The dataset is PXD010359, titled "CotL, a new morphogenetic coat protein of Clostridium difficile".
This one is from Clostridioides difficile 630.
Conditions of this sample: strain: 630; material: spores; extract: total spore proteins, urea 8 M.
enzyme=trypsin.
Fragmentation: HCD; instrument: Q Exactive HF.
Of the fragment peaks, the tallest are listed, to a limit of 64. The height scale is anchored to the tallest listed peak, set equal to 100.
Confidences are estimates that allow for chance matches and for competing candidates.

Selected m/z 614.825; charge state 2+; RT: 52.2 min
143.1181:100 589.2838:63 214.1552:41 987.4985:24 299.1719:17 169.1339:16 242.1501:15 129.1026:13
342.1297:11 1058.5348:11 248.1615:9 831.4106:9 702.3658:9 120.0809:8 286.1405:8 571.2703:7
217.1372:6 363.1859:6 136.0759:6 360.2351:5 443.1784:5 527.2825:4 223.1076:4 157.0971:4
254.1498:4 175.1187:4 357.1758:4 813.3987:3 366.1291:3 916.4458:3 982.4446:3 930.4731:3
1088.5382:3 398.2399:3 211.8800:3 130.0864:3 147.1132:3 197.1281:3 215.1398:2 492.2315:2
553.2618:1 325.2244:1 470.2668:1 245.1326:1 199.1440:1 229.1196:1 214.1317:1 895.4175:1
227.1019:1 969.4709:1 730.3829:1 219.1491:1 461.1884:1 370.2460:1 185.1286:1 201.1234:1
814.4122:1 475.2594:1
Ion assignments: {"y1": 147.1132, "y2": 248.1615, "y3": 363.1859, "y4": 492.2315, "y5": 589.2838, "y6": 702.3658, "y7": 831.4106, "y8": 930.4731, "y9": 987.4985, "y10": 1058.5348, "b2": 242.1501, "b3": 299.1719, "b4": 398.2399, "b5": 527.2825, "y1-18": 129.1026, "y1-17": 130.0864, "y5-18": 571.2703, "y5-18^2": 286.1405, "y7-18": 813.3987, "a1": 143.1181, "a2": 214.1552, "a4": 370.2460, "internal GV": 157.0971, "internal VE-28": 201.1234, "internal PE": 227.1019, "internal VE": 229.1196, "internal PED": 342.1297, "internal AGVE": 357.1758, "internal PEDT": 443.1784}
Possible peptides:
- [Carbamidomethyl]-IAGVEIPEDTK (90%)
Monoisotopic mass: 1227.6347 Da
Bond coverage: 10 of 10
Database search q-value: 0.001
Order taken from the database: none